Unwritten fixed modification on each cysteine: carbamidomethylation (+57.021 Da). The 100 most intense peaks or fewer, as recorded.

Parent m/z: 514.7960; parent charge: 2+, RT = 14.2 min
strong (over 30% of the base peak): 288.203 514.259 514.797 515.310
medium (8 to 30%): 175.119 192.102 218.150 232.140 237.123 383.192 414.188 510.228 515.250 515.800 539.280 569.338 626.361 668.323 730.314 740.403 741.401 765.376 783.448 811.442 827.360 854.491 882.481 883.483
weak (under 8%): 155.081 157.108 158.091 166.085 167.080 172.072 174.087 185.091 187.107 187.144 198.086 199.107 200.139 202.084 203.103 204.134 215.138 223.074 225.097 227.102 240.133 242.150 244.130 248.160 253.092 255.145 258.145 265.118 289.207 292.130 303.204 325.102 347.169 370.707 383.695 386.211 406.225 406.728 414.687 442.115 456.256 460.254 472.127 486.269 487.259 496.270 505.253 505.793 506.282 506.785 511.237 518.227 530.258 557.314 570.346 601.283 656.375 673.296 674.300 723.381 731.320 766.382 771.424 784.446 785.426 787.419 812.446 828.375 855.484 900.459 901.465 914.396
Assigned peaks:
- y2-H2O, 200.139
- y2, 218.150
- b7^2+, 370.707
- b8^2+, 406.225
- b8^2+ M+1, 406.728
- b4, 456.256
- y5, 460.254
- p-H2O^2+, 505.793
- p-NH3^2+, 506.282
- p-NH3^2+ M+1, 506.785
- p^2+, 514.797
- b5, 569.338
- b5 M+1, 570.346
- b6, 626.361
- b7-NH3, 723.381
- b7, 740.403
- b7 M+1, 741.401
- a8, 783.448
- a8 M+1, 784.446
- b8, 811.442
- b8 M+1, 812.446
- b9, 882.481
- b9 M+1, 883.483
Leading candidate: RAEVLGNAAK [high]
Modifications: none
Chemical formula: C43H77N15O14
Monoisotopic mass: 1027.5774 Da
Matched intensity: 31%
Residues whose order the peaks leave open: R1-V4

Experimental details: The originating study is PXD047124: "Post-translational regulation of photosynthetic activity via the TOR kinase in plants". The analysed material came from Nicotiana benthamiana. Experimental condition: material: leaf; treatment: biotin labelling; time: 2 h; extract: streptavidin enrichment of biotinylated proteins. The enzyme used for digestion was trypsin. Measured on Q Exactive (HCD).